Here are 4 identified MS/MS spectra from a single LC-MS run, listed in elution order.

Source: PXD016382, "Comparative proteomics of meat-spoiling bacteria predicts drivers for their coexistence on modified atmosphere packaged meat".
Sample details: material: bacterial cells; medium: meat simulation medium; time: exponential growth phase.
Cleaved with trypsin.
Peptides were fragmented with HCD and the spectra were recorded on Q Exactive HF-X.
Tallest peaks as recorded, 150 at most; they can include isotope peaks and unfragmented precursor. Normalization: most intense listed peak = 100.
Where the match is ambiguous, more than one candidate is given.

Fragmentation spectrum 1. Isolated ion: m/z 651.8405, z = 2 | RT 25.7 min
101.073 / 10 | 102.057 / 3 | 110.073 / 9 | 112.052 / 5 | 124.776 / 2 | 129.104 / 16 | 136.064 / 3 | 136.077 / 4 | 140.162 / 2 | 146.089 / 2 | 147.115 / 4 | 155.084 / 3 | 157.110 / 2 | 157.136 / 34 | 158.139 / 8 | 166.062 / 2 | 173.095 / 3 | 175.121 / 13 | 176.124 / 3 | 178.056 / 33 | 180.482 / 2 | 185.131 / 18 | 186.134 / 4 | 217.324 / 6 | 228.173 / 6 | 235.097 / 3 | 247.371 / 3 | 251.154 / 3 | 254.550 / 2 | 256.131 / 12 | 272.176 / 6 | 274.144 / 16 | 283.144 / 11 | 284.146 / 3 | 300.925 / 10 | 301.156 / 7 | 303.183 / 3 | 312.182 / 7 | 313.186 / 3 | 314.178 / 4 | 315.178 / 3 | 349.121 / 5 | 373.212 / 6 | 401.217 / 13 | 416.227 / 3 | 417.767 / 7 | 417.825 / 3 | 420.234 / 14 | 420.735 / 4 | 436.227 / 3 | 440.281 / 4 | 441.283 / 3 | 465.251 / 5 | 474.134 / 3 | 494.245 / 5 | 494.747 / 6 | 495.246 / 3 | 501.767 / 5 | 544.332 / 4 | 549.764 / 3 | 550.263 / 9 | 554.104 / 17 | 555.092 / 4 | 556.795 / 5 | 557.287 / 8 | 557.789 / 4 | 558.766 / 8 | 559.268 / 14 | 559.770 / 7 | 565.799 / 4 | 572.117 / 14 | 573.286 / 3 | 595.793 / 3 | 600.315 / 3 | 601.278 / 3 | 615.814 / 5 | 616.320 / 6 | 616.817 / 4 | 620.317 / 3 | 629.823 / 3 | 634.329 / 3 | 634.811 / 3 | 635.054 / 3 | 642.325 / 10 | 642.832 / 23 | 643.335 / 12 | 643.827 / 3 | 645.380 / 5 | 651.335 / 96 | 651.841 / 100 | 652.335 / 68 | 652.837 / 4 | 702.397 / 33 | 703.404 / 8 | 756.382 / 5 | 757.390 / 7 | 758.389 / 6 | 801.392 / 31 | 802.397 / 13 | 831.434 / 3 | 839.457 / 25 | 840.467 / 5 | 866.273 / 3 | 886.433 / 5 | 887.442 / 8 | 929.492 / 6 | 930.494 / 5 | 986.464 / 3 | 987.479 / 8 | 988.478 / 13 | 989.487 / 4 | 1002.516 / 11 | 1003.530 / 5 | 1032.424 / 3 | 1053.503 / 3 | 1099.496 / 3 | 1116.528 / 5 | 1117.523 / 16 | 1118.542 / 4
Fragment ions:
y1 +R: 175.121
y3 +AG: 303.183
y5 +LQ: 544.332
y6 +T: 645.380
y7 +G: 702.397
y8 +H: 839.457
y8++: 420.234
y9 +Y: 1002.516
y9++: 501.767
y10++ +Q: 565.799
y11++ +T: 616.320
b2 +AT: 173.095
b3 +Q: 301.156
b5 +YH: 601.278
y1-H2O: 157.110
y10-H2O++: 556.795
y10-NH3++: 557.287
b2-H2O: 155.084
b3-H2O: 283.144
a5: 573.286
prec-H2O++: 642.832
prec++: 651.841
immonium Q: 101.073
immonium H: 110.073
immonium Y: 136.077
y1 isotope: 176.124
b3-H2O isotope: 284.146
y8++ isotope: 420.735
y10-NH3++ isotope: 557.789
y11++ isotope: 616.817
prec-H2O++ isotope: 643.335
y7 isotope: 703.404
y8 isotope: 840.467
Shortlist:
1. ATQYHGTLQAGR (confidence 99%)
Chemical formula: C55H87N19O18
Monoisotopic mass: 1301.6476 Da
Matched intensity: 33%
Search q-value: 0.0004

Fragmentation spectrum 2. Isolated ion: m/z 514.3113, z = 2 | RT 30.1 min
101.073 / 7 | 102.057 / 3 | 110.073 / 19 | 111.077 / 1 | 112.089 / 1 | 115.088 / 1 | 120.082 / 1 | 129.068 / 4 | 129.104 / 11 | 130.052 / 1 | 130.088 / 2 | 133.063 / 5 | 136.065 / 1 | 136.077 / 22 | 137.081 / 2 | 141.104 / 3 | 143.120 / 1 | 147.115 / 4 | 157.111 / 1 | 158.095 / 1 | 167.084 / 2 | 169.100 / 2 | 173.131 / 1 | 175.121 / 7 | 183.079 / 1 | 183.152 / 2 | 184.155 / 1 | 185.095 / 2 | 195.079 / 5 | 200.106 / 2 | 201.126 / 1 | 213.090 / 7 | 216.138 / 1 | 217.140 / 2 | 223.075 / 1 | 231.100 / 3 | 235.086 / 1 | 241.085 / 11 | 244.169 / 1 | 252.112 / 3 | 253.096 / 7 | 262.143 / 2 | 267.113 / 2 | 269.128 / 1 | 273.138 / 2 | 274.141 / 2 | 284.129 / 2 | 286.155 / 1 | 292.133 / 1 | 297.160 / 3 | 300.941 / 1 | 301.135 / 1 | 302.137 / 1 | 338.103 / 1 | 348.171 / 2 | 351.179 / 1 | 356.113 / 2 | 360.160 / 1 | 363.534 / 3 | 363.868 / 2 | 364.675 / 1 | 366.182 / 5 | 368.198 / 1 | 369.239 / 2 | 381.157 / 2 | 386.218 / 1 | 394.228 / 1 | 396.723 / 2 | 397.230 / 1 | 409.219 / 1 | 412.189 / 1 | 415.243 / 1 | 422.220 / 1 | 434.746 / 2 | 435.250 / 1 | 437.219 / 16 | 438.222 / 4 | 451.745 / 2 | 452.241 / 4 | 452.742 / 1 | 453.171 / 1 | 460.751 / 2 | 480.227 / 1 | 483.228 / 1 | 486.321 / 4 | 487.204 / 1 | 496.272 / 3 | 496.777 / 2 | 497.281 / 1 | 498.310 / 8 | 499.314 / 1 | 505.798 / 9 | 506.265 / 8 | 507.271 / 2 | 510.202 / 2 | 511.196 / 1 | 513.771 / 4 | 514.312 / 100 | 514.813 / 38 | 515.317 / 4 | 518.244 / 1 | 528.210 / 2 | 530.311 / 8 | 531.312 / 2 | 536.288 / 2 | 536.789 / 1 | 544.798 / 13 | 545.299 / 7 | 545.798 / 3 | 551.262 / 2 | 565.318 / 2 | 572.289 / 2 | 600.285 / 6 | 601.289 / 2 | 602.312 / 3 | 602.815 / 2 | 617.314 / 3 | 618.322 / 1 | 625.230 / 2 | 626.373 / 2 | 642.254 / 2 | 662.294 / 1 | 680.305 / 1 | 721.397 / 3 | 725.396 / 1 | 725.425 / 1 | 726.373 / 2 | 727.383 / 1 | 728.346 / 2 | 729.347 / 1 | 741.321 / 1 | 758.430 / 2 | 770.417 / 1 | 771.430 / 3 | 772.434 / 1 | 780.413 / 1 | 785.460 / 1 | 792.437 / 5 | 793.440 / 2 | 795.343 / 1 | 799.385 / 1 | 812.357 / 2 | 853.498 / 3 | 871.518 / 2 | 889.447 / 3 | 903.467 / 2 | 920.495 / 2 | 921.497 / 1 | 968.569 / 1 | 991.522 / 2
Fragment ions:
y1 +R: 175.121
y4 +QVQ: 530.311
y6 +LD: 758.430
y7 +I: 871.518
b4: 498.310
b5 +Q: 626.373
b7 +VQ: 853.498
y1-H2O: 157.111
y1-NH3: 158.095
y2-NH3: 286.155
prec-NH3++: 505.798
prec++: 514.312
immonium Q: 101.073
immonium R-NH3: 112.089
b4 isotope: 499.314
prec++ isotope: 514.813
prec++ 2nd isotope: 515.317
y4 isotope: 531.312
Shortlist:
1. RILDQVQR (confidence 90%)
Chemical formula: C43H78N16O13
Monoisotopic mass: 1026.5934 Da
Matched intensity: 36%
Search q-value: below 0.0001
Likely also present: HDIAYQAVNHEEN (3+, m/z 513.91): y1 133.063, b2 253.096, b3 366.182, b4 437.219, y4 528.210, b5 600.285, y5 642.254, b6 728.346, y6 741.321, b7 799.385

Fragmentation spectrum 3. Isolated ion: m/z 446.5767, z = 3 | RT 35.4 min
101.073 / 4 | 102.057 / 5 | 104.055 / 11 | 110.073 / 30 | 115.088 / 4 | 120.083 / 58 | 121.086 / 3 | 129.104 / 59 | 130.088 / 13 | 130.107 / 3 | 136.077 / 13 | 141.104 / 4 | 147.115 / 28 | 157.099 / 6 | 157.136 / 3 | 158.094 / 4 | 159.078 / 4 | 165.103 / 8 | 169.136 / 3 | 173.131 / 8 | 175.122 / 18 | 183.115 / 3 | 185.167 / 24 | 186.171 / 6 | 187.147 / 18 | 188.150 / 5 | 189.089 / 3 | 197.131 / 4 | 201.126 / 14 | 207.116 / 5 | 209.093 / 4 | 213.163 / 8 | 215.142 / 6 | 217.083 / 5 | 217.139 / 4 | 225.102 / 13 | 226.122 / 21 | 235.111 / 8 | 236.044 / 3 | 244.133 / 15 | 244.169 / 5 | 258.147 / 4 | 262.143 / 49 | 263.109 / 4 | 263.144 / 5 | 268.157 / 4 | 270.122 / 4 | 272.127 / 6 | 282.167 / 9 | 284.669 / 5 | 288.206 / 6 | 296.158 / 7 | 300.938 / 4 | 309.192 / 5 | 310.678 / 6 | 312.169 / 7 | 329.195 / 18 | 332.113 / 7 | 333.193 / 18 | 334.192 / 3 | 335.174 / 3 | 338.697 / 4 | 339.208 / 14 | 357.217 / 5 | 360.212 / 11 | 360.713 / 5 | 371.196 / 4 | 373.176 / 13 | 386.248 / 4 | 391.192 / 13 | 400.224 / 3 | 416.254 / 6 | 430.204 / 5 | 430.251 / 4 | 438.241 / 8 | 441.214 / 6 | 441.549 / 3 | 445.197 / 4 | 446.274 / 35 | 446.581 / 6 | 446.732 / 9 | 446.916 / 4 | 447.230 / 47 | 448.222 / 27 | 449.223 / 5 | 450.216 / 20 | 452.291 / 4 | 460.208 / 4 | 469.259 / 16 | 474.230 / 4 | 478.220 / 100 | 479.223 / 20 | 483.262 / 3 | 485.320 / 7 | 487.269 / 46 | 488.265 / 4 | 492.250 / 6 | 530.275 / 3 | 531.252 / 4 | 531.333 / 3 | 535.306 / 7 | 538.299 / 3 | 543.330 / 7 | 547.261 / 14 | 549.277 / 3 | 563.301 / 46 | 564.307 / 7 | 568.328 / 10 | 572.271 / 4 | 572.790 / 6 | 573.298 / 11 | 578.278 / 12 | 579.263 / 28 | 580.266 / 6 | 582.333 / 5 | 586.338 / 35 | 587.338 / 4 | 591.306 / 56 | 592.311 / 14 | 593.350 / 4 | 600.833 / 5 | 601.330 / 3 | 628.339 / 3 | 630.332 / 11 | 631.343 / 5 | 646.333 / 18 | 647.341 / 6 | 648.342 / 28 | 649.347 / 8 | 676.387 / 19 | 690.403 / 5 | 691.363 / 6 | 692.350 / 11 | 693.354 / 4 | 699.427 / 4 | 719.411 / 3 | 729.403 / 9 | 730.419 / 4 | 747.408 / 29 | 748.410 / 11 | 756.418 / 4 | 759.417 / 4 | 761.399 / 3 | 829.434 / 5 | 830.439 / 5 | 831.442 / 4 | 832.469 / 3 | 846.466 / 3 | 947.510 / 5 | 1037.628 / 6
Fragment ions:
y1 +K: 147.115
y2 +D: 262.143
y4 +SE: 478.220
y8: 846.466
y10++ +KT: 538.299
b2 +FD: 263.109
b3 +K: 391.192
b4 +T: 492.250
b5 +V: 591.306
b5++: 296.158
b6 +G: 648.342
b7 +V: 747.408
b9 +IS: 947.510
y1-H2O: 129.104
y1-NH3: 130.088
y2-H2O: 244.133
y3-H2O: 373.176
y4-H2O: 460.208
y8-NH3: 829.434
b4-H2O: 474.230
b5-H2O: 573.298
b6-H2O: 630.332
b7-H2O: 729.403
b10-NH3++: 530.275
a2: 235.111
a7: 719.411
internal TVG: 258.147
internal SED: 332.113
internal TVGV: 357.217
internal ISED: 445.197
immonium E: 102.057
immonium F: 120.083
immonium F isotope: 121.086
y1-H2O isotope: 130.107
y2 isotope: 263.144
y4 isotope: 479.223
b5 isotope: 592.311
b6 isotope: 649.347
b7 isotope: 748.410
y8-NH3 isotope: 830.439
y8-NH3 2nd isotope: 831.442
Shortlist:
1. FDKTVGVISEDK (confidence 99%)
Chemical formula: C59H96N14O21
Monoisotopic mass: 1336.6874 Da
Matched intensity: 39%
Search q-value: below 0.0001

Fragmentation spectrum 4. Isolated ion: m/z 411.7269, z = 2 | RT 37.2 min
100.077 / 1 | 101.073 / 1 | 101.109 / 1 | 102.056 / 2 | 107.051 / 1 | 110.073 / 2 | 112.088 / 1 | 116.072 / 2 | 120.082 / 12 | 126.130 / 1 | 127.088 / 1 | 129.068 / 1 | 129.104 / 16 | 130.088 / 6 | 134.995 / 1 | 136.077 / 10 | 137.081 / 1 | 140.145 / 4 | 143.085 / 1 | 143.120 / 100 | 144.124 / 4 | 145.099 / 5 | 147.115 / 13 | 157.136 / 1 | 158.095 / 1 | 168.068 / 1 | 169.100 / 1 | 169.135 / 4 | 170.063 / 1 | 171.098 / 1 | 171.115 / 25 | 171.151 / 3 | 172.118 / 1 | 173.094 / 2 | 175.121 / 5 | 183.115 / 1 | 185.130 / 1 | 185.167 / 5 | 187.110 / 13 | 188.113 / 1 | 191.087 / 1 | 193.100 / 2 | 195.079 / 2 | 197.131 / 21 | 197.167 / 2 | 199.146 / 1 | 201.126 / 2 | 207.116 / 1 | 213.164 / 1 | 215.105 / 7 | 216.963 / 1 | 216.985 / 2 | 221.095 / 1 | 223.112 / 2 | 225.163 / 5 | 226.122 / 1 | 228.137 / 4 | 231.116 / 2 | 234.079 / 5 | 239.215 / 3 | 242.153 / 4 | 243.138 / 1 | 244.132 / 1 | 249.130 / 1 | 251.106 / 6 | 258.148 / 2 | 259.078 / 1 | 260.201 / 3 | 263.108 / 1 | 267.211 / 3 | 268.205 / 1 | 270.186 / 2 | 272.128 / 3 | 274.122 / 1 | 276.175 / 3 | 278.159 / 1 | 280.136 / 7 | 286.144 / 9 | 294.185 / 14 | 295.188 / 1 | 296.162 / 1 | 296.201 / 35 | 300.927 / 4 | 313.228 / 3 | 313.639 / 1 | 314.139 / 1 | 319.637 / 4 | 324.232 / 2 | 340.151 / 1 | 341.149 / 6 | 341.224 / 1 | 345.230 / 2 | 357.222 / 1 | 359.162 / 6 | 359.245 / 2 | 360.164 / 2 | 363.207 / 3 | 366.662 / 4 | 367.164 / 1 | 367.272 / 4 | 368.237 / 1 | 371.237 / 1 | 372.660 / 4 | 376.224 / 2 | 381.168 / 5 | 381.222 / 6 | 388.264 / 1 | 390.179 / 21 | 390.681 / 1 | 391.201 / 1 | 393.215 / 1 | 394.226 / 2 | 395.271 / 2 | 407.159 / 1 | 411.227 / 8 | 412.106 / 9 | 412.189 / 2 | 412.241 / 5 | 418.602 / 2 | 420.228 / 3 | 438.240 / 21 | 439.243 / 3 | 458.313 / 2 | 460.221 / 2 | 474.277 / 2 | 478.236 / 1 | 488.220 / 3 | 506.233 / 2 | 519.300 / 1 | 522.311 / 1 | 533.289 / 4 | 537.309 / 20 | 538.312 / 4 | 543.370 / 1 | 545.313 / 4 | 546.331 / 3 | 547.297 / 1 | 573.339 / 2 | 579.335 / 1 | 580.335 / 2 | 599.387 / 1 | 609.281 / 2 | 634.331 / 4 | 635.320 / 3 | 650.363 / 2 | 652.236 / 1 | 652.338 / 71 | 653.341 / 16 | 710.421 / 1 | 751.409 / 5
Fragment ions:
y1 +K: 147.115
y2 +F: 294.185
y3 +S: 381.222
y4 +G: 438.240
y5 +V: 537.309
y6 +D: 652.338
y7 +V: 751.409
b2 +AV: 171.115
b3 +D: 286.144
y1-H2O: 129.104
y1-NH3: 130.088
y2-H2O: 276.175
y3-H2O: 363.207
y4-H2O: 420.228
y5-H2O: 519.300
y6-H2O: 634.331
a2: 143.120
a3: 258.148
internal VD-CO: 187.110
internal VD: 215.105
internal VGS-H2O: 226.122
internal VGS: 244.132
internal DVG: 272.128
internal DVGS: 359.162
internal VGSF: 391.201
immonium K: 101.109
immonium F: 120.082
a2 isotope: 144.124
b2 isotope: 172.118
internal VD-CO isotope: 188.113
y2 isotope: 295.188
internal DVGS isotope: 360.164
y4 isotope: 439.243
y5 isotope: 538.312
y6 isotope: 653.341
Shortlist:
1. AVDVGSFK (confidence 99%)
Chemical formula: C37H59N9O12
Monoisotopic mass: 821.4283 Da
Matched intensity: 55%
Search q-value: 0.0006